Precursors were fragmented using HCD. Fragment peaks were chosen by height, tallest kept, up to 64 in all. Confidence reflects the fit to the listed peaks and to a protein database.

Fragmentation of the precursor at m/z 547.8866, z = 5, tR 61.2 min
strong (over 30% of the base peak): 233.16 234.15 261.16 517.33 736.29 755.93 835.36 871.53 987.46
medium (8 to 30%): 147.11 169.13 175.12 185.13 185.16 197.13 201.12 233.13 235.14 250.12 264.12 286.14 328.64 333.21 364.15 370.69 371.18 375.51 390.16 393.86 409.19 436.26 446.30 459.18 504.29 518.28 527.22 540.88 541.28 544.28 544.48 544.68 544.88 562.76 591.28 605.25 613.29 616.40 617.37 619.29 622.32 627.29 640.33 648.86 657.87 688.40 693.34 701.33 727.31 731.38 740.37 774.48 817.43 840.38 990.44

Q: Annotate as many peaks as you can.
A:
y1	147.11
y2	234.15
y3	333.21
y4	446.30
y5	517.33
y6	616.40
y8	774.48
y9	871.53
y9²⁺	436.26
y13²⁺	657.87
y15²⁺	755.93
y15³⁺	504.29
b3	390.16
b4	527.22
b4²⁺	264.12
b5²⁺	328.64
b6	727.31
b6²⁺	364.15
b7	840.38
b8	987.46
b9²⁺	562.76
b9³⁺	375.51
b10²⁺	613.29
b10³⁺	409.19
b20³⁺	740.37
y13-H2O²⁺	648.86
a2	233.13
parent-H2O⁵⁺	544.28
parent-NH3⁵⁺	544.48
internal PV-CO	169.13
internal AL	185.13
internal PV	197.13
internal TV	201.12
internal LF-CO	233.16
internal LF	261.16
internal VEG	286.14
internal PVEGKE	640.33
parent-NH3⁵⁺ isotope	544.68
parent-NH3⁵⁺ 2nd isotope	544.88

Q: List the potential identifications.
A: PYEHEALFHTPVEGKEPGTVALVSK
Confidence in the match: 0.99

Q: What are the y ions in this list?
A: y1, y2, y3, y4, y5, y6, y8, y9, y13 and y15.

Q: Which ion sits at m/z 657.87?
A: That's y13²⁺ at m/z 657.87, in other words the last 13 residues (EGKEPGTVALVSK), charge 2+.

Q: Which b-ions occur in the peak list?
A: b3, b4, b5, b6, b7, b8, b9, b10 and b20.

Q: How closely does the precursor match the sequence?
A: A theoretical m/z of 547.8866 puts the error at 0.0 ppm.